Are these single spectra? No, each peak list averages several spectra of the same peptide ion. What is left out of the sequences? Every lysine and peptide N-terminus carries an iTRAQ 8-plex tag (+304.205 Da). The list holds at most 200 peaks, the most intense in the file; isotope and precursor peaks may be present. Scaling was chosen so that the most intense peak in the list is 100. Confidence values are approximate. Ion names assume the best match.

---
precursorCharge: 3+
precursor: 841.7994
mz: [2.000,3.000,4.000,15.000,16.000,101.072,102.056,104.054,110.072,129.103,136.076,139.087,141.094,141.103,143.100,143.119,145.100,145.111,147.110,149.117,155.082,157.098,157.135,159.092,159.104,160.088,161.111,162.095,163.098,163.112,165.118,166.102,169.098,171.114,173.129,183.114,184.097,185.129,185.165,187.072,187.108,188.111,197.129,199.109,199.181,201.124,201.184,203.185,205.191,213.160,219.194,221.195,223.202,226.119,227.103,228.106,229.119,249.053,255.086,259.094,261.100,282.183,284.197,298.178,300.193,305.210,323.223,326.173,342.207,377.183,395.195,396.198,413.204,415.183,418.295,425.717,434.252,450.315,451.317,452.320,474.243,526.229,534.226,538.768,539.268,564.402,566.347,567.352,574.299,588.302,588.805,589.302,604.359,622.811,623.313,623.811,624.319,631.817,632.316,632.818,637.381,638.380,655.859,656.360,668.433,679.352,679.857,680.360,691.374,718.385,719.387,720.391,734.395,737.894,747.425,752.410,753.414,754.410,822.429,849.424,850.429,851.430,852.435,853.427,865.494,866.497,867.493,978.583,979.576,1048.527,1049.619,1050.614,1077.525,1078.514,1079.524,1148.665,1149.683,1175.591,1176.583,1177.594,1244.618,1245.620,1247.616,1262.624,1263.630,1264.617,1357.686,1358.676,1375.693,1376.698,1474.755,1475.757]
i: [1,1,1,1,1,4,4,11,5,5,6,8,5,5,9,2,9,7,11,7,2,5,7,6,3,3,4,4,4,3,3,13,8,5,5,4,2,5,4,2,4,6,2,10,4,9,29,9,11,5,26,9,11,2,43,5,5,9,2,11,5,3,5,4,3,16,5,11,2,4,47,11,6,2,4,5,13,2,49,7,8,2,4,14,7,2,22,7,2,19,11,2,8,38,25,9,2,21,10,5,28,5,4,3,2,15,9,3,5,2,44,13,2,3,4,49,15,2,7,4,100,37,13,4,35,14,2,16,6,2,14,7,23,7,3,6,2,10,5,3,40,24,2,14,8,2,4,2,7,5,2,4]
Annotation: y1 +K 451.317; y2 +D 566.347; y3 +A 637.381; y4 +D 752.410; y5 +L 865.494; y6 +I 978.583; y7 +A 1049.619; b1 +E 434.252; b3 +GL 604.359; b4 +D 719.387; b5 +M 850.429; b8 +PEV 1175.591; b9 +S 1262.624; b10 +L 1375.693; y4-H2O 734.395; b9-H2O 1244.618; b10-H2O 1357.686; a5 822.429; internal GL-CO 143.119; internal AI-CO 157.135; internal VS-H2O 169.098; internal GL 171.114; internal SL-CO 173.129; internal SL-H2O 183.114; internal AI 185.129; internal LV-CO 185.165; internal DA 187.072; internal VS 187.108; internal PE-CO 199.109; internal SL 201.124; internal LV 213.160; internal PE 227.103; internal LD 229.119; internal VSL-H2O 282.183; internal LVA 284.197; internal VSL 300.193; internal PEV 326.173; internal ILD 342.207; internal PEVS 413.204; internal LDAD 415.183; imm E 102.056; imm M 104.054; intact tag 305.210; internal PE isotope 228.106; y1 isotope 452.320; y2 isotope 567.352; y3 isotope 638.380; b4 isotope 720.391; y4 isotope 753.414; y4 2nd isotope 754.410; b5 isotope 851.430; b5 2nd isotope 852.435; b5 3rd isotope 853.427; y5 isotope 866.497; y5 2nd isotope 867.493; y6 isotope 979.576; y7 isotope 1050.614; b8 isotope 1176.583; b8 2nd isotope 1177.594; b9-H2O isotope 1245.620; b9 isotope 1263.630; b9 2nd isotope 1264.617; b10-H2O isotope 1358.676; b10 isotope 1376.698
Best match: EGLDMPEVSLVAILDADK 99%
PTMs: only the fixed ones
Bond coverage: 14 of 17
From protein: UvrABC system protein B (uvrB, P0A8F8)
Protein positions: 508-525
Organism: Escherichia coli

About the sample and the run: Biological source: Escherichia coli. Fragmented using HCD.